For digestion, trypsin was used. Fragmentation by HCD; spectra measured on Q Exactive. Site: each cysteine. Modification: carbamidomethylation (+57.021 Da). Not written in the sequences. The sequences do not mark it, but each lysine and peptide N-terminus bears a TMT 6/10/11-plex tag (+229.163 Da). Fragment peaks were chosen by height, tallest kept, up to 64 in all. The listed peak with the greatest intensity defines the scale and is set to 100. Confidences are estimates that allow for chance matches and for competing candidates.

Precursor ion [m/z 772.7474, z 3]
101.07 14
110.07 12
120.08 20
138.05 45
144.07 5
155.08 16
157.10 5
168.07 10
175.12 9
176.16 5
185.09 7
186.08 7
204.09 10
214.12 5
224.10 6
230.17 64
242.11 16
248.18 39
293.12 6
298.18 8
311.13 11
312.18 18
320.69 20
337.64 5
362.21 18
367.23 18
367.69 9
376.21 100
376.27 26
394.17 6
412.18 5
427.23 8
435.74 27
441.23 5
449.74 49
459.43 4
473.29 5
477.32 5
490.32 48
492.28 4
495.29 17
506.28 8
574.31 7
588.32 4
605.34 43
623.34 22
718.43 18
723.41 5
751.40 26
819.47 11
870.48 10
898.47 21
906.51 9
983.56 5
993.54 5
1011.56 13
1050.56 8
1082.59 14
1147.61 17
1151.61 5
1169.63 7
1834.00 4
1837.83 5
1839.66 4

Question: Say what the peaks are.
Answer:
101.07  immonium Q
110.07  immonium H
120.08  immonium F
155.08  PG internal
157.10  SP-CO internal
185.09  SP internal
224.10  SPG-H2O internal
230.17  whole tag
242.11  SPG internal
312.18  b3++
367.23  b1
367.69  b4-NH3++
376.21  b4++
376.27  y1
441.23  b5-NH3++
449.74  b5++
473.29  y2-NH3
490.32  y2
495.29  b2
506.28  b6++
574.31  y9++
588.32  y3-NH3
605.34  y3
623.34  b3
718.43  y4
723.41  a4
751.40  b4
819.47  y5
870.48  a5
898.47  b5
906.51  y6
983.56  a6
993.54  y7
1011.56  b6
1050.56  y8
1082.59  b7
1147.61  y9
1151.61  b8-H2O
1169.63  b8

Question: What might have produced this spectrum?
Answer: {"HQQQFLASPGSSTIDNK": "99%"}